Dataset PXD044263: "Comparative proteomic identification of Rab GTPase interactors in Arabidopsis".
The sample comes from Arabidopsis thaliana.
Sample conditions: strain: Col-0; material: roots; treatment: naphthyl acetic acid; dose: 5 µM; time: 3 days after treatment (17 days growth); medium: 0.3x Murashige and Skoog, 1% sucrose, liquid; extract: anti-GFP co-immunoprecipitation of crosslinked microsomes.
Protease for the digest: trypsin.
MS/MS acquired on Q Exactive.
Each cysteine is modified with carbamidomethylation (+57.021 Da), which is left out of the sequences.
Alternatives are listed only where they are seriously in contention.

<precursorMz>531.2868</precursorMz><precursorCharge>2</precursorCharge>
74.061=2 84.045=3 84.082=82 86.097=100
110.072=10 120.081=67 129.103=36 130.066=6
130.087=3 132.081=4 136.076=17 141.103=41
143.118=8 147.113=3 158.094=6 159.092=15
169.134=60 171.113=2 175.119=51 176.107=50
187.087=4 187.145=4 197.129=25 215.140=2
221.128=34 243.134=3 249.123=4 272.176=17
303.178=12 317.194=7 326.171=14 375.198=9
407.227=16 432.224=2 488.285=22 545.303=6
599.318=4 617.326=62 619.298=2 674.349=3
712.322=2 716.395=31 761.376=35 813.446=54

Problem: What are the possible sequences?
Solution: FTPVELAER 0.99

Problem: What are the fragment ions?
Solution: 74.061 imm. T | 84.045 imm. E-H2O | 86.097 imm. L/I | 120.081 imm. F | 158.094 y1-NH3 | 169.134 internal PV-CO | 175.119 y1 | 197.129 internal PV | 215.140 internal EL-CO | 221.128 a2 | 243.134 internal EL | 249.123 b2 | 326.171 internal PVE | 375.198 y3 | 407.227 y7++ | 488.285 y4 | 599.318 y5-H2O | 617.326 y5 | 716.395 y6 | 813.446 y7

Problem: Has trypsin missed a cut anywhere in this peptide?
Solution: Count: 0.

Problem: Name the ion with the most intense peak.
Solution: For m/z 86.097, the assignment is imm. L/I: the immonium ion of leucine or isoleucine.